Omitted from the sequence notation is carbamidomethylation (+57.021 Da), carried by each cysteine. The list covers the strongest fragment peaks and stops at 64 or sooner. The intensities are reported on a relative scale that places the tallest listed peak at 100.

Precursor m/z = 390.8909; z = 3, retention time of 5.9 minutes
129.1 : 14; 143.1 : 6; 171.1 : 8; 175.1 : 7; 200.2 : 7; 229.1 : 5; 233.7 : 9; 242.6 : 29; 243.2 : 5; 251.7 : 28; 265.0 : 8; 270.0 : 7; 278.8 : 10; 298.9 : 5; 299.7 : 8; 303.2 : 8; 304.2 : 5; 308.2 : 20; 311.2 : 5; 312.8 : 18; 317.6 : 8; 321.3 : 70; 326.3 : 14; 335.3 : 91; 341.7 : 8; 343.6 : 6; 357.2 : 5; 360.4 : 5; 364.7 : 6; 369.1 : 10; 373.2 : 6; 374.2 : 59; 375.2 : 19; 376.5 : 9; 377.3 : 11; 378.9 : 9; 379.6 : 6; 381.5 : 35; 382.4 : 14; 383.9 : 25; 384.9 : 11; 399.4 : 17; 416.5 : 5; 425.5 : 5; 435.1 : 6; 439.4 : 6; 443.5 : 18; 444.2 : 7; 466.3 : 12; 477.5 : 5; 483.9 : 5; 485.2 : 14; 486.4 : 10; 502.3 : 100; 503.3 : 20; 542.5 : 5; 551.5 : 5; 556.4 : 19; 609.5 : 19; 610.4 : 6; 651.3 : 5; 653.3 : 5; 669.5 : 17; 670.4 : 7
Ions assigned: y1 = 175.1; b2 = 200.2; y4++ = 251.7; b5++ = 278.8; y2 = 303.2; y5++ = 308.2; b3-NH3 = 311.2; b6-H2O++ = 326.3; b6++ = 335.3; y3-NH3 = 357.2; y3 = 374.2; y3 13C = 375.2; b7++ = 399.4; y4 = 502.3; y4 13C = 503.3; b5 = 556.4; b6 = 669.5; b6 13C = 670.4
Best candidate: AKQDLLQAQR, 0.99
Explained intensity: 48%
Bond coverage: 6 of 9
Taxon: Trypanosoma brucei
Neutral mass: 1169.651 Da

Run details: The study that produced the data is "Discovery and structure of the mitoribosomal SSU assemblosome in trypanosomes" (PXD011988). Sample organism: Trypanosoma brucei brucei TREU927. Cleavage enzyme: trypsin. MS used: LTQ Orbitrap Elite. Low-resolution MS/MS; allow 0.5 m/z on fragment masses.